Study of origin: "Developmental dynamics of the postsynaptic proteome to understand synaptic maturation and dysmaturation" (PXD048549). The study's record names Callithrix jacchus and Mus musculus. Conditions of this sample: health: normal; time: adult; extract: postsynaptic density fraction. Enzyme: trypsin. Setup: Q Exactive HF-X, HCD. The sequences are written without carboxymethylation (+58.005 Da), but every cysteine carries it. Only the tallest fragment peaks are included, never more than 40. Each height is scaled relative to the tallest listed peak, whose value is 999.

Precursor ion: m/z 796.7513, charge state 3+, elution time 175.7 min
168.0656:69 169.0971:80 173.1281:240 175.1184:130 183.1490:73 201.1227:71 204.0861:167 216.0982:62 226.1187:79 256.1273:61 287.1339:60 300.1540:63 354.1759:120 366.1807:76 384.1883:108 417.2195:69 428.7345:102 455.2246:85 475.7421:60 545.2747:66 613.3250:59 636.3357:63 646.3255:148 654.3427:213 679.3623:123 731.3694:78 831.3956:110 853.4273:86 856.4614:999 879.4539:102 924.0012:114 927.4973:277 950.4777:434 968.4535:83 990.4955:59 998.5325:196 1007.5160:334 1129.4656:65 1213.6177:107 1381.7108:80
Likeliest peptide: LPSPTSAPQQPASQAAPLTQGQGR (prob. 0.90)
Mods: none
Chemical formula: C101H166N32O35
Error: +5.3 ppm
Bonds covered: 11 of 23
Protein match: Synapsin-1 (SYN1, U3EAG2)
Protein positions: 508-531
Precursor neutral mass: 2387.232 Da
Order not fixed by the main ion series: L1-A7, P8-Q9, P11-A12, S13-Q14, P17-L18, G21-G23
Assigned peaks:
168.0656 69 n/a
169.0971 80 internal AP
173.1281 240 n/a
175.1184 130 y1
183.1490 73 a2
201.1227 71 n/a
204.0861 167 n/a
216.0982 62 internal SQ
226.1187 79 internal PQ
256.1273 61 internal SAP
287.1339 60 internal ASQ
300.1540 63 n/a
354.1759 120 internal PQQ
366.1807 76 n/a
384.1883 108 internal SAPQ
417.2195 69 y4
428.7345 102 y8(2+)
455.2246 85 internal PASQA
475.7421 60 n/a
545.2747 66 y5
613.3250 59 n/a
636.3357 63 b7-H2O
646.3255 148 y6
654.3427 213 b7
679.3623 123 n/a
731.3694 78 n/a
831.3956 110 n/a
853.4273 86 n/a
856.4614 999 y8
879.4539 102 b9
924.0012 114 n/a
927.4973 277 y9
950.4777 434 n/a
968.4535 83 n/a
990.4955 59 n/a
998.5325 196 y10
1007.5160 334 b10
1129.4656 65 n/a
1213.6177 107 y12
1381.7108 80 y14